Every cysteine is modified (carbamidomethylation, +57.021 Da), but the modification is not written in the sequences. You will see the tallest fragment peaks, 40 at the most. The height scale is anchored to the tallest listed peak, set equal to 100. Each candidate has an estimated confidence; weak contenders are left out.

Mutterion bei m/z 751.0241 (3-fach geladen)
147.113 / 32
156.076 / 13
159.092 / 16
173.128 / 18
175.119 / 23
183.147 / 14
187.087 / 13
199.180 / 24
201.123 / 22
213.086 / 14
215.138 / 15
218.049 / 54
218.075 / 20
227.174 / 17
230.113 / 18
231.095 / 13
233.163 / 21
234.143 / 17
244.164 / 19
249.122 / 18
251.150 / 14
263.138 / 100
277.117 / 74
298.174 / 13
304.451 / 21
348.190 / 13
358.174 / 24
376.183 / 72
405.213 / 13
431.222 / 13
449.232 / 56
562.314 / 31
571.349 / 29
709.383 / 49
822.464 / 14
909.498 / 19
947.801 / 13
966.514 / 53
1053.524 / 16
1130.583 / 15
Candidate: QEIMNETFEYGSLFLGSASK - 90%
Mods: none
Elemental formula: C100H151N23O34S
Theoretical neutral mass: 2250.0515 Da
Intensity explained: 31%
Bond coverage: 8 of 19
Organism: Homo sapiens
Order taken from the database: Q1-Y10, G16-A18
Fragment ions: 147.113 = y1, 230.113 = a2, 234.143 = y2, 348.190 = internal SLF, 405.213 = internal GSLF, 431.222 = y5-H2O, 449.232 = y5, 562.314 = y6, 709.383 = y7, 822.464 = y8, 909.498 = y9, 966.514 = y10

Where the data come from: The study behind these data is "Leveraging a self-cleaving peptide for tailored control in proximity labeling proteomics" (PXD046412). Species sampled: Homo sapiens. Conditions of this sample: material: cells; extract: streptavidin pull-down of biotinylated proteins. The peptides come from proteins digested with trypsin. Instrument of acquisition: Q Exactive HF. These are deconvoluted peaks, so an ion of higher charge, the precursor included, can appear at its 1+ m/z.